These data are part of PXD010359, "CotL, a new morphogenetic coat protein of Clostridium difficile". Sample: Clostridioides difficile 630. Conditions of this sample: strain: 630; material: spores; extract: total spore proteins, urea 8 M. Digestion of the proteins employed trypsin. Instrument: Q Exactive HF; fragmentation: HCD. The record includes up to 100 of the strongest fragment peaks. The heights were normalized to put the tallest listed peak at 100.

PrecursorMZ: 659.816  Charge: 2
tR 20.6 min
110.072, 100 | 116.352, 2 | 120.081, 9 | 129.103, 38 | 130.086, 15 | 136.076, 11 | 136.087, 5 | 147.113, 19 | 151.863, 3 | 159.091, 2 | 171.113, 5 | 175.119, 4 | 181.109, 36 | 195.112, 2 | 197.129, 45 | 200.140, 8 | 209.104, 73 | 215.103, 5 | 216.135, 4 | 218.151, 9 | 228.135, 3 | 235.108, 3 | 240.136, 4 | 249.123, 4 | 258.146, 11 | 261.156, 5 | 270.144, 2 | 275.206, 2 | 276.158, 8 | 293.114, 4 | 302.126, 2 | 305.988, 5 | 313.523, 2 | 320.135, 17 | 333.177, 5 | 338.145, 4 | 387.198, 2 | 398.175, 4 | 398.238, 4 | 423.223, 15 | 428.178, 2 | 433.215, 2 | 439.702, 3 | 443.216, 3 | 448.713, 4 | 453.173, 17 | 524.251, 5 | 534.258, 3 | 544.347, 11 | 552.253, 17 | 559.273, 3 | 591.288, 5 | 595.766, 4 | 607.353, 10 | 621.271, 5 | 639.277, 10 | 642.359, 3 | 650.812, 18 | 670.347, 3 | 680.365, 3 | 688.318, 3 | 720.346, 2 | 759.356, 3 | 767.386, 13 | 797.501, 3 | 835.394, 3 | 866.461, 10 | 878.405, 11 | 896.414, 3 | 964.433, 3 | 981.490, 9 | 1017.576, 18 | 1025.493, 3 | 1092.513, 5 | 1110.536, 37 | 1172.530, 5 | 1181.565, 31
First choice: HAEDVSKEFEK
How sure: 99%
Chemical formula: C57H87N15O21
Theoretical neutral mass: 1317.6201 Da
Share of listed intensity explained: 69%
From protein: Membrane protein (CD630_23440, Q185L8)
Residues: 163-173
Order taken from the database: K7-E8
Ions assigned: 147.113 (y1) | 276.158 (y2) | 423.223 (y3) | 680.365 (y5) | 767.386 (y6) | 866.461 (y7) | 981.490 (y8) | 1110.536 (y9) | 1181.565 (y10) | 591.288 (y10^2) | 209.104 (b2) | 338.145 (b3) | 453.173 (b4) | 639.277 (b6) | 320.135 (b6^2) | 896.414 (b8) | 448.713 (b8^2) | 1172.530 (b10) | 129.103 (y1-18) | 130.086 (y1-17) | 258.146 (y2-18) | 534.258 (y4-18) | 1092.513 (y9-18) | 621.271 (b6-18) | 878.405 (b8-18) | 439.702 (b8-18^2) | 181.109 (a2) | 650.812 (precursor-18^2) | 215.103 (internal DV) | 216.135 (internal SK) | 110.072 (immonium H) | 120.081 (immonium F)